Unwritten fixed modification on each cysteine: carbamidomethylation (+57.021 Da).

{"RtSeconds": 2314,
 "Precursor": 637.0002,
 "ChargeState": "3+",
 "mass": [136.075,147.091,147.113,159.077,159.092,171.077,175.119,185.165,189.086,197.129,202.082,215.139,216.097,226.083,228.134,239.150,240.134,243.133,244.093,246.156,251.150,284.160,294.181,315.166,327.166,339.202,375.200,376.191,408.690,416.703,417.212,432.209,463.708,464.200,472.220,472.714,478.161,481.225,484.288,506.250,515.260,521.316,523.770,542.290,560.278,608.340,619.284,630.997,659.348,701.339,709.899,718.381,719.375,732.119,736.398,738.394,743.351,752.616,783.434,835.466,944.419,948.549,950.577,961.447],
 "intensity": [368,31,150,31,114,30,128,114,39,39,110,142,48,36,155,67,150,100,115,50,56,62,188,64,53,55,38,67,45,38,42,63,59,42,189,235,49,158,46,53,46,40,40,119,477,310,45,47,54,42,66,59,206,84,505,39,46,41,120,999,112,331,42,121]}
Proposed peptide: QKVQSM(ox)NEIVQSNLFK
Match probability: 99%
Lower-ranked matches: -
PTMs: oxidation on M6
Chemical formula: C82H137N23O27S
Theoretical neutral mass: 1907.9775 Da
Source protein: Dedicator of cytokinesis protein 2 (DOCK2, Q92608)
Location: 834-849
Order taken from the database: Q1-Q4, S5-N7, S12-L14
Fragment assignments: y7 = 835.466 | y6 = 736.398 | y8 = 948.549 | y5 = 608.340 | b8-NH3++ = 472.714 | y6-NH3 = 719.375 | b8-H2O++ = 472.220 | y2 = 294.181 | b8++ = 481.225 | int. VQ = 228.134 | b2-NH3 = 240.134 | y1 = 147.113 | int. EI-CO = 215.139 | b8 = 961.447 | int. NE = 244.093 | b8-NH3 = 944.419 | int. SN = 202.082 | int. EI = 243.133 | b2-H2O = 239.150 | int. VQS = 315.166 | y6-H2O = 718.381 | b3-NH3 = 339.202 | int. SM(ox)NE = 478.161 | int. QS = 216.097 | prec-H2O+++ = 630.997 | b13-NH3++ = 743.351 | b4 = 484.288 | b7++ = 416.703 | int. NLF = 375.200 | int. NE-H2O = 226.083

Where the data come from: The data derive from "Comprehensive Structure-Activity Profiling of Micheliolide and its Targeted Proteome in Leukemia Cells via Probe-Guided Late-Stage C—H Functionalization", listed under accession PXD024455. The sample is from Homo sapiens. Cleavage enzyme: trypsin. Instrument = Q Exactive Plus; fragmentation = HCD.